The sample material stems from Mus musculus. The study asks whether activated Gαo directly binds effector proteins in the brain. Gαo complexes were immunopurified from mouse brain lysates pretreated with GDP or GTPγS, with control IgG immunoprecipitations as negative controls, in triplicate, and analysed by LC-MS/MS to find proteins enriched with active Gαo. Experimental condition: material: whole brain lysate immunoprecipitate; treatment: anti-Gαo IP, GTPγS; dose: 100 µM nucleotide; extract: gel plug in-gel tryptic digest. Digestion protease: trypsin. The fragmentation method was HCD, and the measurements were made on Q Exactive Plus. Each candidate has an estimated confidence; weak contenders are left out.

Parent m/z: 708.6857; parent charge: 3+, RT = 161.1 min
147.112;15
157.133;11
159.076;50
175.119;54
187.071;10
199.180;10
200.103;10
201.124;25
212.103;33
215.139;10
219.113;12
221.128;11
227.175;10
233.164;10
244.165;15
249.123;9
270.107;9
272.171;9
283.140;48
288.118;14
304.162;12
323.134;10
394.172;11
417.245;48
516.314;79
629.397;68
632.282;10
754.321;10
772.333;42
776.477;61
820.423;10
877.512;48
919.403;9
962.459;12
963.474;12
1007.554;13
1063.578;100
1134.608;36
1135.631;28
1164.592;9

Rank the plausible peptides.
SAEPNAMAFAAGETFLVLER 99%

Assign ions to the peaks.
159.076 (b2); 175.119 (y1); 187.071 (int GE); 200.103 (int AAG); 212.103 (int PN); 219.113 (int AF); 221.128 (int TF-CO); 249.123 (int TF); 270.107 (b3-H2O); 283.140 (int PNA); 288.118 (b3); 304.162 (y2); 417.245 (y3); 516.314 (y4); 629.397 (y5); 632.282 (int PNAMAF); 754.321 (b8-H2O); 772.333 (b8); 877.512 (y7); 919.403 (b9); 1063.578 (y9); 1134.608 (y10)

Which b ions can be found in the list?
b2, b3, b8 and b9.